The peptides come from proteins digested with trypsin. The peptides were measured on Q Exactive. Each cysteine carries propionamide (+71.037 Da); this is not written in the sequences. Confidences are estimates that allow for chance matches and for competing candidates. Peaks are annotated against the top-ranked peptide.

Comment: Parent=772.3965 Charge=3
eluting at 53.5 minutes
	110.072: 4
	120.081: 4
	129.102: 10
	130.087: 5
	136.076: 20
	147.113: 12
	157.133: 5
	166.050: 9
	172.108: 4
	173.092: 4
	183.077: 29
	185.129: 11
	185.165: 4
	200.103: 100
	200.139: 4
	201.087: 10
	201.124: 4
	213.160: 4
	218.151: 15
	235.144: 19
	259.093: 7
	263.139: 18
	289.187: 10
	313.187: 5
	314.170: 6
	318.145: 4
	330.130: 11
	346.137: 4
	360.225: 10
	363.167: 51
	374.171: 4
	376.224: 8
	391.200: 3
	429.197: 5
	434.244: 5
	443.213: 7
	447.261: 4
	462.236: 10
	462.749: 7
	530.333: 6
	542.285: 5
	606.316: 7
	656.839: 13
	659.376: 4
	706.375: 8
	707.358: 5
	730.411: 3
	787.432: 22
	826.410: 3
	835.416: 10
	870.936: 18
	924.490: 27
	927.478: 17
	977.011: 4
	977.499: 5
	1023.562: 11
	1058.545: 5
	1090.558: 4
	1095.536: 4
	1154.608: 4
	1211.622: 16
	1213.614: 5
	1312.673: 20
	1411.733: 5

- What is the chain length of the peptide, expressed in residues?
  23 residues long.

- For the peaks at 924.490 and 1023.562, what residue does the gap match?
  It works out to 99.072, which fits valine (V) (residue mass 99.068).

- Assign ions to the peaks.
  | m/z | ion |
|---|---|
| 147.113 | y1 |
| 218.151 | y2 |
| 289.187 | y3 |
| 360.225 | y4 |
| 530.333 | y6 |
| 659.376 | y7 |
| 730.411 | y8 |
| 787.432 | y9 |
| 924.490 | y10 |
| 462.749 | y10 2+ |
| 1023.562 | y11 |
| 1154.608 | y12 |
| 1211.622 | y13 |
| 606.316 | y13 2+ |
| 1312.673 | y14 |
| 656.839 | y14 2+ |
| 1411.733 | y15 |
| 706.375 | y15 2+ |
| 835.416 | y17 2+ |
| 870.936 | y18 2+ |
| 927.478 | y19 2+ |
| 977.011 | y20 2+ |
| 1058.545 | y21 2+ |
| 200.103 | b2 |
| 363.167 | b3 |
| 462.236 | b4 |
| 129.102 | y1-H2O |
| 130.087 | y1-NH3 |
| 200.139 | y2-H2O |
| 201.124 | y2-NH3 |
| 826.410 | y17-H2O 2+ |
| 183.077 | b2-NH3 |
| 346.137 | b3-NH3 |
| 172.108 | a2 |
| 434.244 | a4 |
| 157.133 | int LA-CO |
| 173.092 | int AE-CO |
| 185.129 | int LA |
| 185.165 | int VL-CO |
| 201.087 | int AE |
| 213.160 | int VL |
| 235.144 | int YV-CO |
| 259.093 | int EE |
| 263.139 | int YV |
| 313.187 | int GLAA |
| 314.170 | int LAE |
| 330.130 | int AEE |
| 376.224 | int YVL |
| 391.200 | int QYV |
| 429.197 | int AEEV |
| 443.213 | int LAEE |
| 447.261 | int YVLA |
| 110.072 | H immonium |
| 136.076 | Y immonium |

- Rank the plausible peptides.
  AQYVLAEEVTGMVHGAEGLAAAK
Confidence: 0.99

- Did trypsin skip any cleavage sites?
  Missed sites: 0.

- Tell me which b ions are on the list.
  b2, b3 and b4.

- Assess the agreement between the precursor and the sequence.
  The calculated m/z comes out at 772.3949, for an error of +2.1 ppm.

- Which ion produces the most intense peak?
  m/z 200.103 is assigned as b2, that is, the first 2 residues (AQ), charge 1+.